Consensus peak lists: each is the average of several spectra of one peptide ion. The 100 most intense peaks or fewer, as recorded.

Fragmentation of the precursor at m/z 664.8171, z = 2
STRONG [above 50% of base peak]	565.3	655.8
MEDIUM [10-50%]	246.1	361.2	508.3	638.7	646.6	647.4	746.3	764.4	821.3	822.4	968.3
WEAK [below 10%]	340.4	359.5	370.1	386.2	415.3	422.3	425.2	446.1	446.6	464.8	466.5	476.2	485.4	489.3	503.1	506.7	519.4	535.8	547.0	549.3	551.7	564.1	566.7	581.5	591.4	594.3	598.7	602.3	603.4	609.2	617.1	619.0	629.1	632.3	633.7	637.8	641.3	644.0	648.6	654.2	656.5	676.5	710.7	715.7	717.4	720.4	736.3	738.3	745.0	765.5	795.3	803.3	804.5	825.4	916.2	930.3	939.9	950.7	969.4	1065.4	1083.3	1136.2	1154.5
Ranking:
#1 Q[-17.0265]FTFGTVGFDAR	0.99
Intensity explained: 65%
Identified fragments:
246.1 → y2
361.2 → y3
485.4 → y9(2+)
489.3 → b4-18
508.3 → y4
535.8 → y10(2+)
564.1 → b5
565.3 → y5
655.8 → parent-18(2+)
746.3 → b7-18
764.4 → b7
765.5 → b7 13C
803.3 → b8-18
821.3 → b8
822.4 → y8
968.3 → b9
1065.4 → b10-18
1083.3 → b10
1154.5 → b11

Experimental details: The sample material stems from Schizosaccharomyces pombe. Method used for fragmentation: CID. Fragment tolerance: 0.5 m/z.